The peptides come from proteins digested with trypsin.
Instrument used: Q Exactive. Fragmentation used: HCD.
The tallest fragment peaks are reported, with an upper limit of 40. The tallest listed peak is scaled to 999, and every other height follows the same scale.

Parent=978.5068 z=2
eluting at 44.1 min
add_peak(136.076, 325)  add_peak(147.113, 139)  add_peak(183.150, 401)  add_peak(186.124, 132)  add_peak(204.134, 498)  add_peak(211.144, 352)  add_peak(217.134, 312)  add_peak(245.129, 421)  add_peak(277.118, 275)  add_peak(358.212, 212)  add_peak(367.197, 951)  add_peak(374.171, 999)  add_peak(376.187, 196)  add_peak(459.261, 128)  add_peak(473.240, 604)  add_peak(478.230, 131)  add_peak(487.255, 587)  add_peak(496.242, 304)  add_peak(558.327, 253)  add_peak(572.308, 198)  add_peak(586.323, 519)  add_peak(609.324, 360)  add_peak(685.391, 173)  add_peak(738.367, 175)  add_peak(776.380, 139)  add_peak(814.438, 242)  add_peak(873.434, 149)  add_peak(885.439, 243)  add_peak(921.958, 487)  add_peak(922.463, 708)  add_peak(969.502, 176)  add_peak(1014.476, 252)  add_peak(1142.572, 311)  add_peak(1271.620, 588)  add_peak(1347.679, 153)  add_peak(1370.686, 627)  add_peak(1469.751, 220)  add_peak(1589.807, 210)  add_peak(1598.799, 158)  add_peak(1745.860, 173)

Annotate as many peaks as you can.
136.08 is Y immonium; 147.11 is y1; 183.15 is a2; 186.12 is y2-H2O; 204.13 is y2; 211.14 is b2; 217.13 is internal PF-CO; 245.13 is internal PF; 277.12 is internal FE; 358.21 is b3; 367.20 is y3; 374.17 is internal PFE; 376.19 is internal FEV; 459.26 is a4; 473.24 is internal PFEV; 478.23 is y4-H2O; 487.26 is b4; 496.24 is y4; 558.33 is a5; 572.31 is internal PFEVV; 586.32 is b5; 609.32 is y5; 685.39 is b6; 738.37 is y6; 814.44 is b7; 873.43 is y14++; 885.44 is y7; 921.96 is y15++; 922.46 is y15++ isotope; 969.50 is parent-H2O++; 1014.48 is y8; 1142.57 is y9; 1271.62 is y10; 1347.68 is b11; 1370.69 is y11; 1469.75 is y12; 1589.81 is b13; 1598.80 is y13; 1745.86 is y14

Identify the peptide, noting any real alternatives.
LPFEVVEKEFELEYGK
Assignment confidence: confident

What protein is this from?
Adenine phosphoribosyltransferase (apt, B5Y8Y0, Coprothermobacter proteolyticus), residues 86 to 101.

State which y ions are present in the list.
y1, y2, y3, y4, y5, y6, y7, y8, y9, y10, y11, y12, y13, y14 and y15.